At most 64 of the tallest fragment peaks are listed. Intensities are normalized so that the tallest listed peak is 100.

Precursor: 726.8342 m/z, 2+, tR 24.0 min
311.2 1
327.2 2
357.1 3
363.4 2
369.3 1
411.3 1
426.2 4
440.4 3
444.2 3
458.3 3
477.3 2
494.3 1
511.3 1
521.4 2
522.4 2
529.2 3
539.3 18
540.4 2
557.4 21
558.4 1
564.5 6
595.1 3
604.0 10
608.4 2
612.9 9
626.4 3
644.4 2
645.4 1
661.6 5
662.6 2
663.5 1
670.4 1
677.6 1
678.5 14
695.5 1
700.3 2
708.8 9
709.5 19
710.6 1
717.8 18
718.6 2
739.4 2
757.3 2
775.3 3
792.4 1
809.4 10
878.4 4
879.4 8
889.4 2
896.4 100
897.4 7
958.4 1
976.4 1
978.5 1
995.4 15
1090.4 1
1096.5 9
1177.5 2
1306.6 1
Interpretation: IDQTVSMNSNSEK
P(correct): 99%
PTMs: none
Matched intensity: 77%
Bond coverage: 11 of 12
Peak assignments: y3 at 363.4; y4 at 477.3; y5 at 564.5; y6 at 678.5; y7 at 809.4; y8 at 896.4; y9 at 995.4; y10 at 1096.5; y11++ at 612.9; b3 at 357.1; b4 at 458.3; b5 at 557.4; b6 at 644.4; b7 at 775.3; b8 at 889.4; b11 at 1177.5; b12 at 1306.6; y8-H2O at 878.4; y8-NH3 at 879.4; y11-H2O++ at 604.0; b5-H2O at 539.3; b6-H2O at 626.4; a5 at 529.2; prec-H2O++ at 717.8; b5 isotope at 558.4; b6 isotope at 645.4; y8 isotope at 897.4

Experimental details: Sample source (organism): Magallana gigas. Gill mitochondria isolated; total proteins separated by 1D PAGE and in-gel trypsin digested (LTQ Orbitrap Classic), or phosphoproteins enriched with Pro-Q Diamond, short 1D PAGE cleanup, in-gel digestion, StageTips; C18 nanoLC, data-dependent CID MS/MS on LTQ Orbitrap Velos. Recorded for this sample: material: gill mitochondria. Digest: trypsin. The fragmentation method was CID. Fragment m/z values are accurate only to about 0.5.